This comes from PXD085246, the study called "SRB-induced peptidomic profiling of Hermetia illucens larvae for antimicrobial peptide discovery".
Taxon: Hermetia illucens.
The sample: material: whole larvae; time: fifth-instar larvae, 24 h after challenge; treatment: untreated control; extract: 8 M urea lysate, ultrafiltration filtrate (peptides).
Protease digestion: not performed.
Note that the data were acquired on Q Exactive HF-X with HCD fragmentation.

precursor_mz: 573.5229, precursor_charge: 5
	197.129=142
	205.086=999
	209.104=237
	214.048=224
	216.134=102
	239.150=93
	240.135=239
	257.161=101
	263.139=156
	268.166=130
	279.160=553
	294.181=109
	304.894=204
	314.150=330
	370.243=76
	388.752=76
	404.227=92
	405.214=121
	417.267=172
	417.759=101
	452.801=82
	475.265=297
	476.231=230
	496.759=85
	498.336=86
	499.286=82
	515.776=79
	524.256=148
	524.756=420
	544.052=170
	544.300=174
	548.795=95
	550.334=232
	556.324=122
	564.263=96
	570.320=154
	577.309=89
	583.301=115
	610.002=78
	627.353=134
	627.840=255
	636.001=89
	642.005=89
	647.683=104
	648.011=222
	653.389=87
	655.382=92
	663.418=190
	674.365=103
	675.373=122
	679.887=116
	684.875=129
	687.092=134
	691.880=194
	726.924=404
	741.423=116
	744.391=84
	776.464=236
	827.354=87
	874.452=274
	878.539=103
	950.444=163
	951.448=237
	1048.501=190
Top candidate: HAIRLKDDFGTKIDSKDFLLKQKF, confident
Modified residues: none
Monoisotopic mass: 2862.5756 Da
Matched intensity: 23%
Bonds covered: 12 of 23
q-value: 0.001
Species: Hermetia illucens
Fragment matches:
m/z 209.104: b2
m/z 294.181: y2
m/z 370.243: LKQ internal
m/z 388.752: y6++
m/z 404.227: y3-H2O
m/z 405.214: y3-NH3
m/z 475.265: b8++
m/z 498.336: LKQK internal
m/z 499.286: b13+++
m/z 548.795: b9++
m/z 550.334: y4
m/z 577.309: b10++
m/z 627.840: b11++
m/z 647.683: b17+++
m/z 663.418: y5
m/z 684.875: y11++
m/z 691.880: b12++
m/z 741.423: y12++